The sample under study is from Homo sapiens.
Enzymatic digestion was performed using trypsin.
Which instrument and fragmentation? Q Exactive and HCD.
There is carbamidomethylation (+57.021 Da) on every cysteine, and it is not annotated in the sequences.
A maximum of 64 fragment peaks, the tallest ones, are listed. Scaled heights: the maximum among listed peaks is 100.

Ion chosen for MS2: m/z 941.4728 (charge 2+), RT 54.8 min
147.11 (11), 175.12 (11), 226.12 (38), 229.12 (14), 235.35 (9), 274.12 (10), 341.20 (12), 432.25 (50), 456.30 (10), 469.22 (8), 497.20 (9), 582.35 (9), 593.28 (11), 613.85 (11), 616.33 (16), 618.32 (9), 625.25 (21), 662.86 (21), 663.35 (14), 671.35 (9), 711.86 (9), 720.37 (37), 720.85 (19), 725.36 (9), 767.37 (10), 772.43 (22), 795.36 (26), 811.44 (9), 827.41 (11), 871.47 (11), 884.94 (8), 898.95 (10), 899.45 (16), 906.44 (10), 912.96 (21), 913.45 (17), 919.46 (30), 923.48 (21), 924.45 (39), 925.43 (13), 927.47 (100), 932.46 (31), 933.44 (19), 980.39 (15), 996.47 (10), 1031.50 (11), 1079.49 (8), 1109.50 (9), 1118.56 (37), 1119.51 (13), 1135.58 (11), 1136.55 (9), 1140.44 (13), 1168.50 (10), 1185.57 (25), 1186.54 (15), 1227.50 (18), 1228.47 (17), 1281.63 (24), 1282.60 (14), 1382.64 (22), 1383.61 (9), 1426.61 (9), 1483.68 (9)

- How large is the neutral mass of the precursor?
  1880.931 Da, found by subtracting 1.00728 from the m/z and multiplying the difference by 2.

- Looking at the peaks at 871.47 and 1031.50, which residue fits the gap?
  The step is 160.03; cysteine (C) with carbamidomethylation has residue mass 160.03 and matches it.

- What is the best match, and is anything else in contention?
  1) IDLGTTYSCVGVFQHGK - 0.99

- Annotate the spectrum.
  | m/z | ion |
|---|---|
| 147.11 | y1 |
| 229.12 | b2 |
| 341.20 | y3 |
| 616.33 | y5 |
| 772.43 | y7 |
| 827.41 | y15²⁺ |
| 871.47 | y8 |
| 884.94 | y16²⁺ |
| 932.46 | parent-H2O²⁺ |
| 1031.50 | y9 |
| 1118.56 | y10 |
| 1281.63 | y11 |
| 1382.64 | y12 |
| 1483.68 | y13 |

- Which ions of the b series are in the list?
  b2.

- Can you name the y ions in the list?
  y1, y3, y5, y7, y8, y9, y10, y11, y12, y13, y15 and y16.